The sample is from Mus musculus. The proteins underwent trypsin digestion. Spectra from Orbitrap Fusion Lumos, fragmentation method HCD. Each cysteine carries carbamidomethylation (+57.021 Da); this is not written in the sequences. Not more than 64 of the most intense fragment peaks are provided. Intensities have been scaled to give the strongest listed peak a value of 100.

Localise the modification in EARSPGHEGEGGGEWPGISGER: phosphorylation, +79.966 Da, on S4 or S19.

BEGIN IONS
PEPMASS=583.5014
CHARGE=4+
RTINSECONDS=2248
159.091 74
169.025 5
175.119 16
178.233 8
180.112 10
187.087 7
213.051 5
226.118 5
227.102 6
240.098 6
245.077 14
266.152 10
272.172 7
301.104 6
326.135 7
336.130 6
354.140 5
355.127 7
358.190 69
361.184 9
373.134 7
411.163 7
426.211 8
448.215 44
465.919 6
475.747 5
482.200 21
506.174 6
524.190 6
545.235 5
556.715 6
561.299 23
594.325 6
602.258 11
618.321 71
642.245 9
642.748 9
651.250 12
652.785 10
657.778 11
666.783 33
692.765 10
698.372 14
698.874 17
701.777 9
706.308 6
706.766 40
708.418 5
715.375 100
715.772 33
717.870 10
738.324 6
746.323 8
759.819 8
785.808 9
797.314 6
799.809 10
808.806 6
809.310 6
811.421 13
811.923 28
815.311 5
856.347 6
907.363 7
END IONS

S4 fits y7²⁺ at 358.190, y6 at 618.321 and y7 at 715.375; the alternative, S19, fails to. The answer is S4, corresponding to EARS[Phospho]PGHEGEGGGEWPGISGER.

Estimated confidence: 99%
Peak labels: [(159.091, "Imm-W"), (175.119, "y1"), (358.190, "y7²⁺"), (361.184, "y3"), (373.134, "int(EGEG)"), (426.211, "b4-H3PO4"), (448.215, "y4"), (506.174, "b4-H2O"), (524.190, "b4"), (545.235, "b11-H3PO4²⁺"), (556.715, "b10-H2O²⁺"), (561.299, "y5"), (602.258, "b13-H3PO4²⁺"), (618.321, "y6"), (642.245, "b13-H2O²⁺"), (642.748, "b13-H2O²⁺+i"), (651.250, "b13²⁺"), (666.783, "b14-H3PO4²⁺"), (706.766, "b14-H2O²⁺"), (715.375, "y7"), (715.772, "b14²⁺"), (759.819, "b15-H3PO4²⁺"), (797.314, "b7-H2O"), (799.809, "b15-H2O²⁺"), (808.806, "b15²⁺"), (809.310, "b15²⁺+i")]